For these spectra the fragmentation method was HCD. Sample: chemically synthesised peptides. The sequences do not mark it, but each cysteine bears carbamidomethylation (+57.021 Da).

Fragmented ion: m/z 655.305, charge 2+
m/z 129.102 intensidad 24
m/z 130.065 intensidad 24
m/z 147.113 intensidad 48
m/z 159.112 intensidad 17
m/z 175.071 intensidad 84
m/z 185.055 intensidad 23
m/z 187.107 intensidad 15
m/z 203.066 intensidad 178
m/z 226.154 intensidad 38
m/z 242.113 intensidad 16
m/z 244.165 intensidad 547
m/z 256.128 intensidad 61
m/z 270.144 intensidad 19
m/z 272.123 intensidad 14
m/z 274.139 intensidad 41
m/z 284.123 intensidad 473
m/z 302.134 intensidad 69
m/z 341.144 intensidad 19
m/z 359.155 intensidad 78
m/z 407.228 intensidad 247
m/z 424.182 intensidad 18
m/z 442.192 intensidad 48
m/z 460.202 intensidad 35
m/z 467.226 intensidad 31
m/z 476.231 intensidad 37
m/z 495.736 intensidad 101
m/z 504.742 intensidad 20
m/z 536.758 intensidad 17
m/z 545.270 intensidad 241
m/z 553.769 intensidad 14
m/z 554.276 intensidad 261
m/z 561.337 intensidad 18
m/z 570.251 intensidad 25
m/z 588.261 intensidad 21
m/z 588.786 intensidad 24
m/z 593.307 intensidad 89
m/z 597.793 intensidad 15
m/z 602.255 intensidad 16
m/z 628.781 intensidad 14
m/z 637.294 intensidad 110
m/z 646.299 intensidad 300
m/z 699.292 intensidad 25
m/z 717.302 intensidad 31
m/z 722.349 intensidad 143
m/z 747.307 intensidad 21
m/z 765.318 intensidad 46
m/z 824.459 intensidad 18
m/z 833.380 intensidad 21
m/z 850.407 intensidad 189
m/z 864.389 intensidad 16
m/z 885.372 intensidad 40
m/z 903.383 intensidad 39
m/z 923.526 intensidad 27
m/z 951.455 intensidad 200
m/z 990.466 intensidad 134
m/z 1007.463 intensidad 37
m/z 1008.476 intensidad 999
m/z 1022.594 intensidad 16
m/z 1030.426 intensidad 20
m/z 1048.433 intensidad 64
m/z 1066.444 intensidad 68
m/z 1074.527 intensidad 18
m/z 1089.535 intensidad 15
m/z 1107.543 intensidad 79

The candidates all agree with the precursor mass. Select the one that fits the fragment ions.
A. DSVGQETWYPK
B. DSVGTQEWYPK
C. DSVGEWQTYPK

The peptide is DSVGTQEWYPK (B). b and y ions matched in the spectrum: 17 for A, 21 for B and 15 for C.

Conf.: high, 99%
Marked peaks:
147.113 → y1
244.165 → y2
407.228 → y3
593.307 → y4
722.349 → y5
850.407 → y6
951.455 → y7
476.231 → y7 2+
1008.476 → y8
504.742 → y8 2+
1107.543 → y9
554.276 → y9 2+
597.793 → y10 2+
203.066 → b2
302.134 → b3
359.155 → b4
460.202 → b5
588.261 → b6
717.302 → b7
903.383 → b8
1066.444 → b9
129.102 → y1-H2O
226.154 → y2-H2O
833.380 → y6-NH3
467.226 → y7-H2O 2+
990.466 → y8-H2O
495.736 → y8-H2O 2+
1089.535 → y9-H2O
545.270 → y9-H2O 2+
588.786 → y10-H2O 2+
185.055 → b2-H2O
284.123 → b3-H2O
341.144 → b4-H2O
442.192 → b5-H2O
570.251 → b6-H2O
699.292 → b7-H2O
885.372 → b8-H2O
1048.433 → b9-H2O
175.071 → a2
274.139 → a3
646.299 → precursor-H2O 2+
159.112 → internal SV-CO
187.107 → internal SV